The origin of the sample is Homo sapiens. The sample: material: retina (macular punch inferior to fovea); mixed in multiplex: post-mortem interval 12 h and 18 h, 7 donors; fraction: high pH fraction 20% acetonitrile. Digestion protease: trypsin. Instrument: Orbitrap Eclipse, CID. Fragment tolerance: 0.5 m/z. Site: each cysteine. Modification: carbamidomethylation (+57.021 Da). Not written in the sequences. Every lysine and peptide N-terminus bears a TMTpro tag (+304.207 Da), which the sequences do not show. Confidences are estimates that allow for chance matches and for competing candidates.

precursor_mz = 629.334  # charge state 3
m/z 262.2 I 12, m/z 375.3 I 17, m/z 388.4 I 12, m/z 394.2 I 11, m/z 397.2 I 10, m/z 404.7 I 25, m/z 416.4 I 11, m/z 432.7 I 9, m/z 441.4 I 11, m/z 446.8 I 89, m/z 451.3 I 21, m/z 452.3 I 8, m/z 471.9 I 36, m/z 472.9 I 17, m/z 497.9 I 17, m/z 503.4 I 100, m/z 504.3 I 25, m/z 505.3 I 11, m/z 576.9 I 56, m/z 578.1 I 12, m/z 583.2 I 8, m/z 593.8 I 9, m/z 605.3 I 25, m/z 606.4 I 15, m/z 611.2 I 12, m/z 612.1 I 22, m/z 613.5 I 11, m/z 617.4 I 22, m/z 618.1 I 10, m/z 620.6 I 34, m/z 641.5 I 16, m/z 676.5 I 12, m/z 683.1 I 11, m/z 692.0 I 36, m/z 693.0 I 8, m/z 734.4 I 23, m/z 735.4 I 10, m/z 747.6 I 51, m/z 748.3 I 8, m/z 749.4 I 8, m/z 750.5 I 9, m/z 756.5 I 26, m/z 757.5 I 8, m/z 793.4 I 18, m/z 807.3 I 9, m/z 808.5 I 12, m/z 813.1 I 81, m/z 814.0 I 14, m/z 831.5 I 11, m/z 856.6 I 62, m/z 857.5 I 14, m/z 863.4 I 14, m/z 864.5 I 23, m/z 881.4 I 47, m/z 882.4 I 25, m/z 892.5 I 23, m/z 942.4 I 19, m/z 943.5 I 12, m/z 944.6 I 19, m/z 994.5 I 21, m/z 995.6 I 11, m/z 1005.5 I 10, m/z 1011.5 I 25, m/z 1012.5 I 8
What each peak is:
- y2 +SR, 262.2
- y3 +I, 375.3
- y4 +E, 504.3
- y5 +T, 605.3
- y6 +E, 734.4
- y7 +F, 881.4
- y7++, 441.4
- y8 +L, 994.5
- y8++, 497.9
- b5, 793.4
- b6 +V, 892.5
- b6++, 446.8
- b7 +L, 1005.5
- b7++, 503.4
- b8++ +F, 576.9
- b9++ +E, 641.5
- b10++ +T, 692.0
- b11++ +E, 756.5
- b12++ +I, 813.1
- b13++ +S, 856.6
- b11-H2O++ or y13++, 747.6
- a6 or y7-NH3, 864.5
- y4 isotope, 505.3
- y6 isotope, 735.4
- y7 isotope, 882.4
- y8 isotope, 995.6
Proposed peptide: SGESQVLFETEISR
Confidence: 99%
Share of listed intensity explained: 61%
Bonds covered: 9 of 13
Source protein: Heat shock 70 kDa protein 13 (HSPA13, P48723)
Location: 354-367
Taxon: Homo sapiens
Precursor neutral mass: 1884.980 Da
Residues the ladder does not order: S1-Q5